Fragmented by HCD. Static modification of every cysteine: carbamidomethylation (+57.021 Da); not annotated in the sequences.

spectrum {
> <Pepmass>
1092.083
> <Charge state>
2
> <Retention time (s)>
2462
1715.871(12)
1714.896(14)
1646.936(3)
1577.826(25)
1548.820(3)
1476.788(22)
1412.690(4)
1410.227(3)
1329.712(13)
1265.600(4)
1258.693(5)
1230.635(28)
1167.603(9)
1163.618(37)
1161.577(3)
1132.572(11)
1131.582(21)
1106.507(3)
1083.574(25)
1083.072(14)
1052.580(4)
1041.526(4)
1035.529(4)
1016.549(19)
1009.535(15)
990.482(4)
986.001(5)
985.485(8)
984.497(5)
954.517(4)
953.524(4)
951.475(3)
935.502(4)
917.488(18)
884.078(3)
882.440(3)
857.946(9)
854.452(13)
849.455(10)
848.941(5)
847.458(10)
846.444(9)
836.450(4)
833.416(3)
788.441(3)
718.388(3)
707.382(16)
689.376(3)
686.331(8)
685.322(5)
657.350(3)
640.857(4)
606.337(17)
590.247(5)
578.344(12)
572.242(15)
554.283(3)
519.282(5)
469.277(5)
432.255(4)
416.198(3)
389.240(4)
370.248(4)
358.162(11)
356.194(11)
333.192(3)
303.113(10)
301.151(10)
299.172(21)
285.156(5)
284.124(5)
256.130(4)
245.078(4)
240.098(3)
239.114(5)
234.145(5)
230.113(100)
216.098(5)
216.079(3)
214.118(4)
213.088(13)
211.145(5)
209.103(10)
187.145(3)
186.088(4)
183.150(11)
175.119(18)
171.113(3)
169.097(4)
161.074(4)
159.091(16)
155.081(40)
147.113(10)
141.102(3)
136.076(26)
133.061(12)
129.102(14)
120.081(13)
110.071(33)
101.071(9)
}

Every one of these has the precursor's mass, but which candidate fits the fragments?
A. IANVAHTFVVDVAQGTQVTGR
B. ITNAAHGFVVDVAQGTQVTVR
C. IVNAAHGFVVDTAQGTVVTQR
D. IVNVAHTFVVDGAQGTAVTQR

Candidate A, IANVAHTFVVDVAQGTQVTGR.

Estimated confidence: 99%
Fragment assignments:
110.071 imm. H
1230.635 y12
1577.826 y15
1083.574 prec-NH3++
1476.788 y14
1131.582 y11
299.172 b3
1016.549 y10
175.119 y1
917.488 y9
606.337 b6
707.382 b7
1083.072 prec-H2O++
1714.896 y16
1329.712 y13
120.081 imm. F
854.452 b8
578.344 a6
356.194 int. ANVA
1167.603 b11
857.946 y16++
101.071 imm. Q
846.444 y8
285.156 int. ANV
848.941 y16-H2O++
469.277 b5
953.524 b9
1035.529 y20++
836.450 b8-H2O
1052.580 b10
935.502 b9-H2O
432.255 y4
718.388 y7
333.192 y3
689.376 b7-H2O